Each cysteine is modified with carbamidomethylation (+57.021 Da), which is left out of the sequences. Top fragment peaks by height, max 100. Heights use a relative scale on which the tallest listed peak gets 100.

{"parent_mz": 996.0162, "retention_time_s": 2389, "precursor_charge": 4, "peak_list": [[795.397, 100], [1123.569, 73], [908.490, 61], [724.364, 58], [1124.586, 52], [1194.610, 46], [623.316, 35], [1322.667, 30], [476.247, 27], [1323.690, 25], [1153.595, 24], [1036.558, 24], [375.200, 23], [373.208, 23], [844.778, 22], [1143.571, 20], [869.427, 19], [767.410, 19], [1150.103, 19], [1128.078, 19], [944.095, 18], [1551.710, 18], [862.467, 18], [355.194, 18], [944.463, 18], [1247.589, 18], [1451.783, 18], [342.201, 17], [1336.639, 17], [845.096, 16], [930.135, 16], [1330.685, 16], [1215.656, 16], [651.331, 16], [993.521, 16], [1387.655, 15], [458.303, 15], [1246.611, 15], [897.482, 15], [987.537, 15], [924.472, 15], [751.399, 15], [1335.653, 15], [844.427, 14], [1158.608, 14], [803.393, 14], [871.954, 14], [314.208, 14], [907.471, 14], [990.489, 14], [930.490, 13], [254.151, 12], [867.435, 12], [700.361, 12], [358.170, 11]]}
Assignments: y3+ +AER (375.20), y4+ +T (476.25), y5+ +F (623.32), y6+ +T (724.36), y7+ +A (795.40), y8+ +L (908.49), y9+ +Q (1036.56), y10+ +S (1123.57), y11+ +A (1194.61), y12+ +Q (1322.67), b4+ (373.21), b19++ (993.52), b22++ +TQT (1158.61), y3-NH3+ (358.17), b3-H2O+ (254.15), b4-H2O+ (355.19), b22-NH3++ (1150.10)
Leading candidate: LTGTLTSEATTLAHLQSFLTQTNTQQASQLATFTAER
Confidence: 90%
Runners-up: none in contention
Modified residues: none; Molecular formula: C171H278N48O61; Precursor error: +5.8 ppm; Explained intensity: 47%; Cleavages seen: 13 of 36; Source protein: Lipoprotein (MXAN_1672, Q1DBP9); Taxon: Myxococcus xanthus; Order taken from the database: L1-T4, L5-L19, T20-T22, N23-Q25, A35-R37

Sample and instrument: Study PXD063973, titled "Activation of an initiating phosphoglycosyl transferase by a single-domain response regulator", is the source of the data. Source species: Myxococcus xanthus DK 1622. Recorded for this sample: strain: DK1622 background; material: cells. Digestion was done with trypsin. Instrument = Orbitrap Exploris 480; fragmentation = HCD.